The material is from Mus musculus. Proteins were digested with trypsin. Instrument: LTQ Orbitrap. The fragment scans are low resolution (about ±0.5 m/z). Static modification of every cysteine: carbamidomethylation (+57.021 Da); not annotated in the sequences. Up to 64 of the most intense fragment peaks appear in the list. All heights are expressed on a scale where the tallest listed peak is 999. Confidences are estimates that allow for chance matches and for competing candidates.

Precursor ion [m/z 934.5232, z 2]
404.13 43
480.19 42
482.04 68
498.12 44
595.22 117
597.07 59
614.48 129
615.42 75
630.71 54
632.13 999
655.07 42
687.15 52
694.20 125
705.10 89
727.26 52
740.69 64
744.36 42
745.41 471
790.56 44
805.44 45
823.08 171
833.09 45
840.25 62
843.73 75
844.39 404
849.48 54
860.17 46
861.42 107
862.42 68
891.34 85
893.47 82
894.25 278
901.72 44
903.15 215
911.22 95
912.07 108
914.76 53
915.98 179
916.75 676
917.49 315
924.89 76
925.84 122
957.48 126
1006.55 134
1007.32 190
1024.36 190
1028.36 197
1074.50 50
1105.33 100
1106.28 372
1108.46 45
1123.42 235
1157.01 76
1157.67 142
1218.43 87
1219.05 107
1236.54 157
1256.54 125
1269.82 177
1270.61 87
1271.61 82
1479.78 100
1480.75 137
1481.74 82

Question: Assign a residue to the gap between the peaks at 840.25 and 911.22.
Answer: The distance between the peaks is 70.97, which fits the residue mass of alanine (A), 71.04.

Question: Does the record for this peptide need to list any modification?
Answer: Yes. Modification(s): a heavy SILAC label on K16.

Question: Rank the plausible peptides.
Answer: QIQELVEAIVLPMNHK[+6.0201] - 99%

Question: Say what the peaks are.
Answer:
404.13: y3
482.04: b4-NH3
595.22: b5-NH3
632.13: y5
694.20: b6-NH3
727.26: y6-H2O
745.41: y6
823.08: b7-NH3
840.25: b7
844.39: y7
894.25: b8-NH3
911.22: b8
957.48: y8
1007.32: b9-NH3
1024.36: b9
1028.36: y9
1105.33: b10-H2O
1123.42: b10
1157.67: y10
1218.43: b11-H2O
1236.54: b11
1256.54: y11
1480.75: y13-H2O
1481.74: y13-H2O isotope

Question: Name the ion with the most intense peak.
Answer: m/z 632.13 corresponds to y5, i.e. the last 5 residues (PMNHK), charge 1+.

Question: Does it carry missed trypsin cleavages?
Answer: Zero missed sites.

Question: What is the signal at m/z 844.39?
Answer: The ion observed at m/z 844.39 is y7. It represents the last 7 residues (VLPMNHK), charge 1+.